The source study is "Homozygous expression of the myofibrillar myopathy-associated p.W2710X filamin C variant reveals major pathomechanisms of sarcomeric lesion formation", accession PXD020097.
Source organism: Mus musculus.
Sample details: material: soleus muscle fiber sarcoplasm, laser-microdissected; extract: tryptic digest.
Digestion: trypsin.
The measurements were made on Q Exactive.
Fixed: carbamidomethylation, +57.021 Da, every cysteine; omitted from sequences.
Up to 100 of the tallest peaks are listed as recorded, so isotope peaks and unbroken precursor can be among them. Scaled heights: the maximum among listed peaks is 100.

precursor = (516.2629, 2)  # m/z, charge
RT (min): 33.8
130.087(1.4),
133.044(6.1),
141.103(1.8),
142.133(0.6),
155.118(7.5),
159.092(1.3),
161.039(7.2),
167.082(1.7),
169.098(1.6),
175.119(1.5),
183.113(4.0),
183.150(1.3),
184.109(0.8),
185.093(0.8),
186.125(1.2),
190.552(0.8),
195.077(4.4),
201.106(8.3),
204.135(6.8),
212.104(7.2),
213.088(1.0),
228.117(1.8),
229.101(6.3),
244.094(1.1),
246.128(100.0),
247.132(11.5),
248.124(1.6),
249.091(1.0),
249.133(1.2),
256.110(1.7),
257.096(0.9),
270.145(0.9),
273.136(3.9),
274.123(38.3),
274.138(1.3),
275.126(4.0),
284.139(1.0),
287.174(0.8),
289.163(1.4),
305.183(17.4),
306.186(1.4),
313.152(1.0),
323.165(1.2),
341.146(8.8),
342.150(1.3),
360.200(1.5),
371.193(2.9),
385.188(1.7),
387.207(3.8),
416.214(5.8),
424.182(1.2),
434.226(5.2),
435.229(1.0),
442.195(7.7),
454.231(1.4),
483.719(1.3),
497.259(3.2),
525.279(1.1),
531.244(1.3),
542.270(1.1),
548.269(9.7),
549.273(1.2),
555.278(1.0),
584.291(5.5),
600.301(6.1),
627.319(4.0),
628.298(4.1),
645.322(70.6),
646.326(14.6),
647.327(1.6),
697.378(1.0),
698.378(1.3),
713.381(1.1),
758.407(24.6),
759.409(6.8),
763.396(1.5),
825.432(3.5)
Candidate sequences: none found